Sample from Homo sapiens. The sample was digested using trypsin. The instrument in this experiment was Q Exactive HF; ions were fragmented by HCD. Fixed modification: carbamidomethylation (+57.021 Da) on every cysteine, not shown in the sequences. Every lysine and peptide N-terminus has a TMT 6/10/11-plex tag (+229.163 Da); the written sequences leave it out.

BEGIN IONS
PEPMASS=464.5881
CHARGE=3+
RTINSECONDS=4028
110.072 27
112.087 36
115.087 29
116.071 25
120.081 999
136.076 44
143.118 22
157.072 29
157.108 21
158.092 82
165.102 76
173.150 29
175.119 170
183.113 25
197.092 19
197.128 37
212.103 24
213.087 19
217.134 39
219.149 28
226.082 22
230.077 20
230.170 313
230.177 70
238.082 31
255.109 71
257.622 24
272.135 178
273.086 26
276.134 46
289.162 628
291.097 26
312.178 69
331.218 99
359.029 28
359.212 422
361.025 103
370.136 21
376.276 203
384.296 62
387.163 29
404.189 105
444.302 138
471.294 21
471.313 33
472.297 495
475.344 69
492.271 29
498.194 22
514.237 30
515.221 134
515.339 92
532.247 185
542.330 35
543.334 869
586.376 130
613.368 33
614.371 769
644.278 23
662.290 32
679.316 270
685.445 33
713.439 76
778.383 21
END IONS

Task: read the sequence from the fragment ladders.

The precursor ion at m/z 464.5881 carries charge 3+, so its neutral mass is 1390.742 Da.

Series: y; read from: C-terminus; start: water plus a proton (19.018):
y1 175.119: +156.101 = R
y2 289.162: +114.043 = N
y3 404.189: +115.027 = D
y4 532.247: +128.058 = Q
y5 679.316: +147.069 = F
y6 778.383: +99.067 = V
What remains between the final y ion and the whole peptide (MH+)? 613.37 = residues left unassigned

Stepping through the b ions from the N-terminus, beginning from a proton (1.007):
b1 359.212: +358.205 = E with the terminal +229.16
b2 472.297: +113.085 = L/I
b3 543.334: +71.037 = A
b4 614.371: +71.037 = A
b5 713.439: +99.068 = V

Answer: the peptide is EIAAVFQDNR, with calculated mass 1390.741 Da. Telling L from I takes more than these masses.

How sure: 99%
Peak labels:
imm(F): 120.08
b3: 543.33
b4: 614.37
y2: 289.16
b2: 472.30
b1: 359.21
whole tag: 230.17
y5: 679.32
y4: 532.25
y2-NH3: 272.14
y1: 175.12
a2: 444.30
y4-NH3: 515.22
a4: 586.38
y3: 404.19
a1: 331.22
a3: 515.34
y1-NH3: 158.09
b5: 713.44
int FQ: 276.13
imm(R-NH3): 112.09
a5: 685.45
y5-NH3: 662.29
y4-H2O: 514.24
y3-NH3: 387.16
y4-H2O^2: 257.62
y6: 778.38
y1-H2O: 157.11
int DN: 230.08